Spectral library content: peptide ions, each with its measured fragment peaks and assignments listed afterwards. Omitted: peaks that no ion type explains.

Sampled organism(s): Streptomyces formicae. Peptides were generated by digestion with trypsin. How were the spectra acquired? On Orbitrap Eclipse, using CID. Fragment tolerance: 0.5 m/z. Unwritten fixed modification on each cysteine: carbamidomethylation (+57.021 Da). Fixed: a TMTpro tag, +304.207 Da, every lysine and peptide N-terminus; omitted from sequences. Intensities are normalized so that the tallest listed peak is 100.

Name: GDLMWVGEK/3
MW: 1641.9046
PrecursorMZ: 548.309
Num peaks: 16
368.69 14 y(4)^2+
451.28 38 y(1)
452.29 5 y(1) M+1
454.20 26 b(5)^2+
461.77 6 y(5)^2+
503.74 100 b(6)^2+
532.27 28 b(7)^2+
580.35 17 y(2)
596.81 14 b(8)^2+
619.39 5 y(3)-18
637.41 59 y(3)
638.35 11 y(3) M+1
721.40 13 b(4)
736.47 5 y(4)
907.42 16 b(5)
908.44 6 b(5) M+1
P(correct): 99%

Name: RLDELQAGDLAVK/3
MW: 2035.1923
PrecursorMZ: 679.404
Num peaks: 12
345.22 19 b(3)^2+
451.32 100 y(1)
452.27 15 y(1) M+1
550.39 70 y(2)
551.29 27 y(2) M+1
566.28 19 b(7)^2+
621.41 57 y(3)
651.84 62 b(9)^2+
708.36 25 b(10)^2+
734.46 42 y(4)
743.85 56 b(11)^2+
793.93 64 b(12)^2+
P(correct): 99%

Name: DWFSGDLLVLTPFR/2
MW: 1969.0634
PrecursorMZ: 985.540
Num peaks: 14
420.29 37 b(1)
606.28 17 b(2)
633.25 12 y(5)
732.55 14 y(6)
753.42 19 b(3)
840.41 11 b(4)
958.61 47 y(8)
1012.45 58 b(6)
1013.37 33 b(6) M+1
1125.59 12 b(7)
1217.58 12 y(11)
1550.78 15 y(13)
1551.74 100 b(11)
1552.56 15 b(11) M+1
P(correct): 99%

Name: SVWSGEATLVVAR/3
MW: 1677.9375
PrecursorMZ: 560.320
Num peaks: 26
246.16 11 y(2)
345.21 24 y(3)
356.20 6 y(7)-18^2+
382.68 6 b(4)^2+
444.31 56 y(4)
445.27 9 y(4) M+1
449.25 9 y(9)-18^2+
475.72 25 b(6)^2+
491.30 9 b(2)
501.79 4 y(10)^2+
511.27 40 b(7)^2+
552.75 4 b(8)-18^2+
554.27 6 precursor-18^3+
557.39 7 y(5)
609.43 100 b(9)-18^2+
618.26 15 b(9)^2+
658.45 29 y(6)
667.86 38 b(10)^2+
677.34 18 b(3)
717.40 28 b(11)^2+
729.46 11 y(7)
752.91 7 b(12)^2+
764.44 9 b(4)
821.46 6 b(5)
897.49 4 y(9)-18
950.39 4 b(6)
P(correct): 99%